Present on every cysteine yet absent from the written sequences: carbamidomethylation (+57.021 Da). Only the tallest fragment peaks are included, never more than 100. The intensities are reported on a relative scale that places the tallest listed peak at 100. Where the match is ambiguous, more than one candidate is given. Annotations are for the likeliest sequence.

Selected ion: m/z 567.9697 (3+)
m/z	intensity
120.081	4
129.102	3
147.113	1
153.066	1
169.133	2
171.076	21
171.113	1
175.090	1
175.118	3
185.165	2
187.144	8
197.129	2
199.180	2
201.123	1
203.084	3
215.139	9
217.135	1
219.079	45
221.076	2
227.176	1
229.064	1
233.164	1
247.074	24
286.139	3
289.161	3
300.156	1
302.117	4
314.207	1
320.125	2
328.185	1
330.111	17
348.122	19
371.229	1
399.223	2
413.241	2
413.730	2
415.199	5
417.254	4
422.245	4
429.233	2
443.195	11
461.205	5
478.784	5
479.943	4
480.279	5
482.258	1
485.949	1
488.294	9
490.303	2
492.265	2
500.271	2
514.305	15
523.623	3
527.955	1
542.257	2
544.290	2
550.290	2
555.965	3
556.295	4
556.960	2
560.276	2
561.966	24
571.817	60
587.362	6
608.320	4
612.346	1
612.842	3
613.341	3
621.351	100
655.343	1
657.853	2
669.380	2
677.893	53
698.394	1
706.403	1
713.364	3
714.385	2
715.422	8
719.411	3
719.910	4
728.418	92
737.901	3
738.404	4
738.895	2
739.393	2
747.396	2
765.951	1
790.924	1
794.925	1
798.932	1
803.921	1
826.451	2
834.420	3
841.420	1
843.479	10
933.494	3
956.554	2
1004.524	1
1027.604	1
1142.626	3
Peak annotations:
m/z 175.118: y1 +R
m/z 289.161: y2 +N
m/z 417.254: y3 +K
m/z 488.294: y4 +A
m/z 587.362: y5 +V
m/z 715.422: y6 +Q
m/z 843.479: y7 +Q
m/z 422.245: y7^2
m/z 956.554: y8 +I
m/z 478.784: y8^2
m/z 1027.604: y9 +A
m/z 514.305: y9^2
m/z 1142.626: y10 +D
m/z 571.817: y10^2
m/z 621.351: y11^2 +V
m/z 677.893: y12^2 +L
m/z 728.418: y13^2 +T
m/z 485.949: y13^3
m/z 247.074: b2 +DM
m/z 348.122: b3 +T
m/z 461.205: b4 +L
m/z 560.276: b5 +V
m/z 698.394: y6-NH3
m/z 826.451: y7-NH3
m/z 413.730: y7-NH3^2
m/z 612.346: y11-H2O^2
m/z 612.842: y11-NH3^2
m/z 669.380: y12-NH3^2
m/z 719.411: y13-H2O^2
m/z 719.910: y13-NH3^2
m/z 229.064: b2-H2O
m/z 330.111: b3-H2O
m/z 443.195: b4-H2O
m/z 219.079: a2
m/z 320.125: a3
m/z 561.966: prec-H2O^3
m/z 171.113: internal VA
m/z 187.144: internal TL-CO
m/z 197.129: internal TL-H2O
m/z 215.139: internal TL
m/z 286.139: internal VDA
m/z 300.156: internal DAI
m/z 314.207: internal TLV
m/z 328.185: internal LVD
m/z 399.223: internal LVDA
m/z 429.233: internal TLVD
m/z 613.341: y11-NH3^2+i
First choice: DMTLVDAIQQVAKNR
Assignment confidence: firm
Other candidates: none close
Modifications: none
Theoretical neutral mass: 1700.8880 Da
Precursor mass error: -0.4 ppm
Share of listed intensity explained: 81%
Backbone bonds with an ion: 13 of 14
Precursor neutral mass: 1700.887 Da

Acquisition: Sample details: run type: standard. Fragmentation: HCD. Sample: chemically synthesised peptides.